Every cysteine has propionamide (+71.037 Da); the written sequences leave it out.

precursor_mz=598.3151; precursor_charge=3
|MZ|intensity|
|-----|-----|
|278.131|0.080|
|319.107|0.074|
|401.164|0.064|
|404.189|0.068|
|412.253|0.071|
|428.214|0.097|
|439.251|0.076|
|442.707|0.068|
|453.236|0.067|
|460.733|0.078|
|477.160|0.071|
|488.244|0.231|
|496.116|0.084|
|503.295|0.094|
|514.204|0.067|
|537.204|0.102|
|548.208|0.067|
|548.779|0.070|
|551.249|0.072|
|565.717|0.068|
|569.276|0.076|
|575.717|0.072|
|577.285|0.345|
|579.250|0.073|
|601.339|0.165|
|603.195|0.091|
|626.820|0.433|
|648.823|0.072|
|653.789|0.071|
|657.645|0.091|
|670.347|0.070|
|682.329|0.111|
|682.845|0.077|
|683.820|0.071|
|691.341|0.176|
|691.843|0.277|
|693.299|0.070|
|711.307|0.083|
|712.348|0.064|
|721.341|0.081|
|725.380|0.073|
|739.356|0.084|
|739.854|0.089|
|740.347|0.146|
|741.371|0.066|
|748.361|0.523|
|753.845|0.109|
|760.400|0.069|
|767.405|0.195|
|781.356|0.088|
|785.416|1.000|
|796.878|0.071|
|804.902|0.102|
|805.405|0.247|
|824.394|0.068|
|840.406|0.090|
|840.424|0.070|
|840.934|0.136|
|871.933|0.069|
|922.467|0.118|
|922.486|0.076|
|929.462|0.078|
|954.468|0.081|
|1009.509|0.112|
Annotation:
  488.244 y4+
  601.339 y5+ +L
  785.416 y7+ +PS
  922.467 y8+ +H
  1009.509 y9+ +S
  548.779 y10++ +S
  577.285 y11++ +G
  626.820 y12++ +V
  691.341 y13++ +E
  748.361 y14++ +N
  804.902 y15++ +I
  840.424 y16++ +A
  412.253 b4+
  670.347 y6-H2O+
  682.329 y13-H2O++
  739.356 y14-H2O++
  739.854 y14-NH3++
  767.405 b8-NH3+
  428.214 internal AINE
  691.843 y13++ iso1
Match: IAINEVGSSHPSLPSER
Reliability: 0.99
Mods: none; Elemental formula: C76H125N23O27; Theoretical neutral mass: 1791.9115 Da; Mass error: +6.7 ppm; Backbone bonds with an ion: 12 of 16; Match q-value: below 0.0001; Protein match: Neurofascin (NFASC, O94856); Organism: Homo sapiens; Residues the ladder does not order: P11-S12, P14-R17

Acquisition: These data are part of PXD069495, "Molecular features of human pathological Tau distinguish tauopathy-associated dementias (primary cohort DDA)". The sample originates from Homo sapiens. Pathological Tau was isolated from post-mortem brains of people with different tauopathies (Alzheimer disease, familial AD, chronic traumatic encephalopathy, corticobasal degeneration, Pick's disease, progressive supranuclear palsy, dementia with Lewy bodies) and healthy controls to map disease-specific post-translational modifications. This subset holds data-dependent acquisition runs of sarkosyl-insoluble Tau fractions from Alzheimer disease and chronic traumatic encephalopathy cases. Sample conditions: material: cerebral cortex; clinical group: Alzheimer disease; extract: sarkosyl-insoluble fraction. The peptides result from digestion with trypsin. MS used: timsTOF Pro.